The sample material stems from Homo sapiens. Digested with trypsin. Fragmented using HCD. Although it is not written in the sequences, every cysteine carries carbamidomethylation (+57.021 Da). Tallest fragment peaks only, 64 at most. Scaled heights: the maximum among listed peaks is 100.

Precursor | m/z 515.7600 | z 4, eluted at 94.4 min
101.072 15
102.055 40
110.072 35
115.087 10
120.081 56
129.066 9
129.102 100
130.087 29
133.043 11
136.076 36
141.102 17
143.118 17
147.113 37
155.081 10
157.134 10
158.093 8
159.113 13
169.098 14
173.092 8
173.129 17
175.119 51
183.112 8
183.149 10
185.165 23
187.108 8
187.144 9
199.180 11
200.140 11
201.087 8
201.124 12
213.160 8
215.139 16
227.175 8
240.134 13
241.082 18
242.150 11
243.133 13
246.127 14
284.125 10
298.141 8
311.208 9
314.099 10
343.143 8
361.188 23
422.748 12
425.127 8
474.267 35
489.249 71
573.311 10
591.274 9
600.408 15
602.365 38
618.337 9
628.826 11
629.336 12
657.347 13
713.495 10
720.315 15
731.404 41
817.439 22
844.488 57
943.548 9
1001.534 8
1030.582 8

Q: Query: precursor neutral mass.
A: 2059.011 Da. Working: subtract the proton mass 1.00728 from the m/z, then multiply by 4.

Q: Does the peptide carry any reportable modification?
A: No, nothing to report.

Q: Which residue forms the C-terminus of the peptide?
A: Arginine, R.

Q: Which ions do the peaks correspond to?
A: 489.249: b4; 844.488: y7; 175.119: y1; 731.404: y6; 102.055: E immonium; 602.365: y5; 474.267: y4; 361.188: y3; 657.347: b6; 422.748: y7++; 628.826: y11-H2O++; 133.043: C(cam) immonium; 573.311: y10++; 943.548: y8; 1030.582: y9; 298.141: internal-PAE; 158.093: y1-NH3

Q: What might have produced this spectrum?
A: KCSLPAEEDSVLEKLGER - 90%

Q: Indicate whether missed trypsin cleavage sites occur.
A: 2 in total, after K1 and K14.

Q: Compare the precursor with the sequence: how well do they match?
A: We calculate m/z 515.7637, so the error is -7.1 ppm.